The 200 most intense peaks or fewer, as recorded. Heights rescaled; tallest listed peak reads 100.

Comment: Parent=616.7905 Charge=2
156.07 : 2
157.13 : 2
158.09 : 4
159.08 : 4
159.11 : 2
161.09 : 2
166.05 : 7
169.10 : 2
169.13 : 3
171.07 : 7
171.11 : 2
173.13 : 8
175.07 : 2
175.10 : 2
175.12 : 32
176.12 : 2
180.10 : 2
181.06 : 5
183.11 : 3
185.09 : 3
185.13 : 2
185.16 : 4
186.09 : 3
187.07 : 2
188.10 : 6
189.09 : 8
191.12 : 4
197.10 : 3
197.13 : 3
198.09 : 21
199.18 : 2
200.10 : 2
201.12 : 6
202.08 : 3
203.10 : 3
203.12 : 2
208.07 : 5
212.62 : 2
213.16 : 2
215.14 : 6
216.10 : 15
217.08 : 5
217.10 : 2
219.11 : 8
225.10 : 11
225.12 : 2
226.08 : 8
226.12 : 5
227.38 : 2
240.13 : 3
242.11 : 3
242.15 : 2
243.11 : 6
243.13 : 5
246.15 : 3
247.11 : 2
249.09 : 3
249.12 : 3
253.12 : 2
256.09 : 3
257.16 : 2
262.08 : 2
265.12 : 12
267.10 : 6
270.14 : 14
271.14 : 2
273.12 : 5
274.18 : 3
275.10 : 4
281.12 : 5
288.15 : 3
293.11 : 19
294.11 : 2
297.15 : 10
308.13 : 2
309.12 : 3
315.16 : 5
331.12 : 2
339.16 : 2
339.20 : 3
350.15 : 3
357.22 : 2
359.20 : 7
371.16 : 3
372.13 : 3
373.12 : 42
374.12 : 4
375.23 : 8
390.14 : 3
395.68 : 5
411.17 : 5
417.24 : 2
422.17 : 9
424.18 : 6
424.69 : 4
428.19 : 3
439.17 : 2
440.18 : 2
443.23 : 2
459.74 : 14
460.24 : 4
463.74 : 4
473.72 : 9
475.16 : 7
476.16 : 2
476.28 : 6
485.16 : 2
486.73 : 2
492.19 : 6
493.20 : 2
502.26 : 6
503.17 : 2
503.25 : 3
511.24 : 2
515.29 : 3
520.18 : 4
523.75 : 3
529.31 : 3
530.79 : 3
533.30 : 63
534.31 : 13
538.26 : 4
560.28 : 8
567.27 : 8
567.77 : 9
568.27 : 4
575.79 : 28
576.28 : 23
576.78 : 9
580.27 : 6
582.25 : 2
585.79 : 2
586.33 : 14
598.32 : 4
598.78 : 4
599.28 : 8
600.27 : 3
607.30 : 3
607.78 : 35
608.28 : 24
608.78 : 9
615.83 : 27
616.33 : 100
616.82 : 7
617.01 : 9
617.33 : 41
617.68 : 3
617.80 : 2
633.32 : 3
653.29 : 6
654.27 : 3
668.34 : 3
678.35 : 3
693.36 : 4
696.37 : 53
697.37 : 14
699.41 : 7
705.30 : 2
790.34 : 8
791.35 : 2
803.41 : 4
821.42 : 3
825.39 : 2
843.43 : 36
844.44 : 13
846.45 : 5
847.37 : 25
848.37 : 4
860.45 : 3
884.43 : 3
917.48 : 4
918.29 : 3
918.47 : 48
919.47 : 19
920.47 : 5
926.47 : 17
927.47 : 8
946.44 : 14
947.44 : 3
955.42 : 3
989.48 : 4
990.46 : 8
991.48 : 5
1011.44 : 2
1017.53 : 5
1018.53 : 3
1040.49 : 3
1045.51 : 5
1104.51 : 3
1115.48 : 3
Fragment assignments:
175.12,y1
274.18,y2
375.23,y3
476.28,y4
533.30,y5
696.37,y6
843.43,y7
990.46,y8
1104.51,y9
243.11,b2
390.14,b3
158.09,y1-NH3
257.16,y2-NH3
357.22,y3-H2O
515.29,y5-H2O
678.35,y6-H2O
926.47,y8-CH4SO
486.73,y8-H2O++
225.10,b2-H2O
226.08,b2-NH3
372.13,b3-H2O
373.12,b3-NH3
520.18,b4-NH3
607.78,prec-H2O++
176.12,y1 M+1
534.31,y5 M+1
608.28,prec-H2O++ M+1
608.78,prec-H2O++ M+2
697.37,y6 M+1
844.44,y7 M+1
Matches:
1. QNM(+15.99)FYGTTVR - 99%
Mods: oxidation on M3 | Chemical formula: C53H81N15O17S | Share of listed intensity explained: 30% | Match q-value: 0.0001 | Measured neutral mass: 1231.566 Da | Order not shown by the fragments: none

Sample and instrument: organism=Nicotiana benthamiana. The sample was digested using trypsin. The instrument was Q Exactive, and the fragmentation method was HCD.